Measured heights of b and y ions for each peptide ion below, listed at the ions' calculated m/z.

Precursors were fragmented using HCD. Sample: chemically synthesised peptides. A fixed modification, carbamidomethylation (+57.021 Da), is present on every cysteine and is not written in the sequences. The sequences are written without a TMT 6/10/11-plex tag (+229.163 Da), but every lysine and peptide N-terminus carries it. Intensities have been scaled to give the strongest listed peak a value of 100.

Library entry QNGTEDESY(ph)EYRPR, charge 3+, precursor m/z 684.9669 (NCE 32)
(175.119 23) [y1], (214.640 20) [y3^2], (272.172 100) [y2], (296.172 92) [y4^2]
(358.229 20) [b1], (360.693 53) [y5^2], (428.273 10) [y3], (472.272 15) [b2]
(482.208 14) [y6^2], (525.724 62) [y7^2], (529.293 22) [b3], (590.245 53) [y8^2]
(591.336 6) [y4], (630.341 33) [b4], (647.759 42) [y9^2], (712.280 7) [y10^2]
(720.379 6) [y5], (759.383 33) [b5], (791.315 9) [y12^2], (848.336 11) [y13^2]
(874.410 74) [b6], (891.365 73) [b12^2], (939.891 15) [b13^2], (963.408 20) [y6]
(1003.453 27) [b7], (1050.440 31) [y7], (1090.485 8) [b8], (1179.483 6) [y8]
(1294.510 6) [y9], (1333.515 5) [b9], (1462.557 9) [b10]

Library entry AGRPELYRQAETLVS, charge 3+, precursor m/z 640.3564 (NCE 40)
(106.050 30) [y1], (205.118 54) [y2], (257.669 100) [b3^2], (301.207 30) [b1]
(358.229 20) [b2], (370.716 58) [b5^2], (419.250 8) [y4], (427.258 16) [b6^2]
(452.248 4) [y8^2], (508.790 24) [b7^2], (514.330 20) [b3], (586.841 44) [b8^2]
(650.870 8) [b9^2], (686.388 16) [b10^2], (740.425 8) [b5], (750.910 58) [b11^2]
(781.420 8) [y13^2], (801.433 68) [b12^2], (857.976 30) [b13^2], (1066.553 6) [y9]
(1179.637 8) [y10], (1405.732 14) [y12]

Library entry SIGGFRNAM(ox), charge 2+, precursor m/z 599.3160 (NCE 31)
(166.053 47) [y1], (237.090 19) [y2], (317.202 72) [b1], (351.133 11) [y3]
(424.253 69) [b6^2], (430.286 43) [b2], (481.274 66) [b7^2], (487.308 14) [b3]
(516.793 100) [b8^2], (544.329 38) [b4], (691.398 41) [b5], (768.346 43) [y7]
(881.430 34) [y8]

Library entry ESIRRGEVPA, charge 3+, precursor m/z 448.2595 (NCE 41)
(187.108 100) [y2], (286.176 2) [y3], (358.219 3) [b4^2], (359.213 12) [b1]
(436.269 5) [b5^2], (446.245 7) [b2], (449.267 2) [y8^2], (464.780 8) [b6^2]
(492.783 8) [y9^2], (529.301 42) [b7^2], (559.329 3) [b3], (578.835 3) [b8^2]
(628.341 2) [y6]

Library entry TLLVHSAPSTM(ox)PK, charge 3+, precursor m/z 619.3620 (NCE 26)
(397.260 2) [b5^2], (440.776 3) [b6^2], (453.252 4) [y6^2], (473.328 4) [y2]
(476.295 3) [b7^2], (620.364 100) [y3], (656.454 2) [b4], (905.496 3) [y6]
(951.582 1) [b7]

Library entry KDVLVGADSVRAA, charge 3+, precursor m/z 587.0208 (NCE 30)
(161.092 3) [y2], (294.218 5) [b1^2], (317.193 1) [y3], (351.731 100) [b2^2]
(401.265 35) [b3^2], (416.262 1) [y4], (457.807 55) [b4^2], (503.294 40) [y5]
(507.342 51) [b5^2], (535.852 12) [b6^2], (571.371 11) [b7^2], (618.321 5) [y6]
(628.884 66) [b8^2], (672.400 18) [b9^2], (689.358 5) [y7], (702.455 2) [b2]
(721.935 6) [b10^2], (746.379 31) [y8], (845.448 18) [y9], (914.608 2) [b4]
(958.532 12) [y10], (1057.600 14) [y11], (1172.627 2) [y12]

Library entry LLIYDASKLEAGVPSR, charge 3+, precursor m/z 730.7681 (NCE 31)
(175.119 13) [y1], (343.254 22) [b1], (359.204 13) [y3], (456.338 17) [b2]
(515.294 4) [y5], (569.422 17) [b3], (586.331 17) [y6], (636.877 4) [y10^2]
(672.396 100) [y11^2], (681.924 17) [b8^2], (715.373 9) [y7], (732.486 4) [b4]
(738.466 9) [b9^2], (802.987 26) [b10^2], (811.441 22) [y13^2], (828.457 9) [y8]
(838.505 9) [b11^2], (847.513 48) [b5], (867.016 26) [b12^2], (867.983 26) [y14^2]
(916.550 43) [b13^2], (924.525 39) [y15^2], (1008.593 13) [b15^2]

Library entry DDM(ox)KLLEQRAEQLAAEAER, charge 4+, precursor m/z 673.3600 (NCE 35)
(175.119 100) [y1], (345.197 22) [b1], (375.199 28) [y3], (460.224 33) [b2]
(482.762 6) [b4^2], (539.304 11) [b5^2], (575.278 17) [y5], (595.846 6) [b6^2]
(646.315 22) [y6], (660.368 17) [b7^2], (686.352 61) [y12^2], (695.394 11) [y16^3]
(706.054 11) [b14^3], (744.405 6) [y17^3], (759.400 11) [y7], (772.747 11) [b16^3]
(839.440 11) [b18^3], (887.458 11) [y8]

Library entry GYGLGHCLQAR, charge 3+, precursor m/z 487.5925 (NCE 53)
(175.119 42) [y1], (246.156 13) [y2], (287.192 60) [b1], (374.215 9) [y3]
(450.255 60) [b2], (487.299 16) [y4], (507.276 100) [b3], (620.361 22) [b4]
(647.329 16) [y5], (677.382 20) [b5], (784.388 1) [y6], (841.410 1) [y7]

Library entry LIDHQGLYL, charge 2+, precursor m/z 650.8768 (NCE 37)
(295.165 5) [y2], (343.254 4) [b1], (354.716 12) [b4^2], (418.745 35) [b5^2]
(447.256 100) [b6^2], (456.338 4) [b2], (503.798 11) [b7^2], (571.365 30) [b3]
(585.329 1) [b8^2], (708.424 18) [b4], (836.483 2) [b5], (893.504 3) [b6]

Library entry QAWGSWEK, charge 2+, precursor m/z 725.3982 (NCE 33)
(358.229 100) [b1], (376.276 63) [y1], (429.266 77) [b2], (505.318 25) [y2]
(615.345 35) [b3], (672.367 21) [b4], (691.398 25) [y3], (759.399 20) [b5]
(778.430 22) [y4], (835.451 57) [y5], (945.478 8) [b6], (1021.530 33) [y6]
(1074.521 18) [b7], (1092.568 41) [y7]

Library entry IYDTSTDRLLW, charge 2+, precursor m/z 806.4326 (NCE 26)
(205.097 6) [y1], (318.181 7) [y2], (343.254 43) [b1], (506.318 15) [b2]
(587.366 50) [y4], (591.304 30) [b8^2], (621.345 100) [b3], (647.846 14) [b9^2]
(702.393 4) [y5], (704.388 72) [b10^2], (722.392 9) [b4], (803.441 3) [y6]
(809.424 9) [b5], (910.472 7) [b6], (991.521 86) [y8], (1025.499 38) [b7]
(1106.548 11) [y9], (1269.611 45) [y10]